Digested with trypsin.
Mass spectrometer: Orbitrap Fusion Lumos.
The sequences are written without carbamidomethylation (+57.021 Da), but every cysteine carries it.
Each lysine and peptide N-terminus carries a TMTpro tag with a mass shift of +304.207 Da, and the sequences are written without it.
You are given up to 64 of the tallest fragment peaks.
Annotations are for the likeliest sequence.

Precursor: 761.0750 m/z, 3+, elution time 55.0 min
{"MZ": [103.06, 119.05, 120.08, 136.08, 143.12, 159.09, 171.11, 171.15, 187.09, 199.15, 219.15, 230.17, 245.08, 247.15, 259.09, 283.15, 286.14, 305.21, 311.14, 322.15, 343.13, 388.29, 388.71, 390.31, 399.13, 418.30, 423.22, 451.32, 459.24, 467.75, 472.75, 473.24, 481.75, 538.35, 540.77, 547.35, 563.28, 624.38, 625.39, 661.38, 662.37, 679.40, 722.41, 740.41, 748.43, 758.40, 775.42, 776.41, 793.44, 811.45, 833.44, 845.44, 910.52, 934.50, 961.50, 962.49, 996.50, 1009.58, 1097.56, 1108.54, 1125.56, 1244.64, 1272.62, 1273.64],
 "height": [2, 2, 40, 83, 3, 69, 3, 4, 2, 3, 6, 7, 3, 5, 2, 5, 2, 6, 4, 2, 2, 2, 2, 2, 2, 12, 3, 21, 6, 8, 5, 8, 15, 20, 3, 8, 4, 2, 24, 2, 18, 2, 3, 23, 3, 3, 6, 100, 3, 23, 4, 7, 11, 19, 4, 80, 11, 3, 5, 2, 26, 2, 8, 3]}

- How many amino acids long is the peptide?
  14 residues in total.

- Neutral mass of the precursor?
  2280.203 Da [(m/z − 1.00728) × 3].

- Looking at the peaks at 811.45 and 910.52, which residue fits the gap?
  Here the gap is 99.07, a match for valine (V) with its residue mass of 99.07.

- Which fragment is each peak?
  451.32	y(1)
538.35	y(2)
625.39	y(3)
740.41	y(4)
811.45	y(5)
910.52	y(6)
1009.58	y(7)
418.30	b(1)
547.35	b(2)
662.37	b(3)
776.41	b(4)
962.49	b(5)
1125.56	b(6)
1272.62	b(7)
722.41	y(4)-H2O
793.44	y(5)-H2O
758.40	b(4)-H2O
1108.54	b(6)-NH3
390.31	a(1)
934.50	a(5)
1097.56	a(6)
1244.64	a(7)
143.12	internal VA-CO
171.11	internal VA
171.15	internal VV-CO
199.15	internal VV
219.15	internal FV-CO
245.08	internal ED
247.15	internal FV
283.15	internal YF-CO
286.14	internal VAD
311.14	internal YF
120.08	imm(F)
136.08	imm(Y)
159.09	imm(W)
305.21	cleaved tag

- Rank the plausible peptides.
  IEDNWYFVVADSSK, high

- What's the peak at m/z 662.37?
  That's b(3) at m/z 662.37, in other words the first 3 residues (IED), charge 1+.